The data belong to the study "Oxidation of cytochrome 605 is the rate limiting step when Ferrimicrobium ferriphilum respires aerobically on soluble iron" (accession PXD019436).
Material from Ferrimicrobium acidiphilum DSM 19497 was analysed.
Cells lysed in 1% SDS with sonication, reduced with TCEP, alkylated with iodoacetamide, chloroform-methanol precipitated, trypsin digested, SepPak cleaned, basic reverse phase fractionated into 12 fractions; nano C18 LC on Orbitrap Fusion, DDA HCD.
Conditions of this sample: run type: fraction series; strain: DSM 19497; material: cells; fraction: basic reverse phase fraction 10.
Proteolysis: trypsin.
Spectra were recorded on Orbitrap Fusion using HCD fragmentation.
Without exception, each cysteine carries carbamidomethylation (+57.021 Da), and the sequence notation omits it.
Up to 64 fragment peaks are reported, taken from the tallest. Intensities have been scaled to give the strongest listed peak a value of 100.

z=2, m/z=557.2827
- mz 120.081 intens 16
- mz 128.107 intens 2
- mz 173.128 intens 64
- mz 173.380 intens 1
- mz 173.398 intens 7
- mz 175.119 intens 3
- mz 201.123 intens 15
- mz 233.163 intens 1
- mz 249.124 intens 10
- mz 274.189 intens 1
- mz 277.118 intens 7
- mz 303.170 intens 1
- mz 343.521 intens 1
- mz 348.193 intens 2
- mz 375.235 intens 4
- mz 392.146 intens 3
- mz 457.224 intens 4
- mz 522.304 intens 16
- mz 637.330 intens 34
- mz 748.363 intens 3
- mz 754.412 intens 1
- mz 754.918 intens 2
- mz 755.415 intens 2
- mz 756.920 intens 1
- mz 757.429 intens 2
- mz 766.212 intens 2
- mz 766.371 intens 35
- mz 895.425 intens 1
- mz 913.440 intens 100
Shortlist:
- SIFEDFTVR, probability 99%
Modified residues: none
Chemical formula: C51H76N12O16
Theoretical neutral mass: 1112.5502 Da
Precursor mass error: +0.6 ppm
Share of listed intensity explained: 93%
Observed mass: 1112.551 Da
Stretches of unproven order: S1-I2
Peak labels:
m/z 120.081: immonium F
m/z 173.128: a2
m/z 175.119: y1
m/z 201.123: b2
m/z 249.124: int FT
m/z 274.189: y2
m/z 277.118: int FE
m/z 348.193: b3
m/z 375.235: y3
m/z 392.146: int FED
m/z 457.224: y7++
m/z 522.304: y4
m/z 637.330: y5
m/z 748.363: y6-H2O
m/z 766.371: y6
m/z 895.425: y7-H2O
m/z 913.440: y7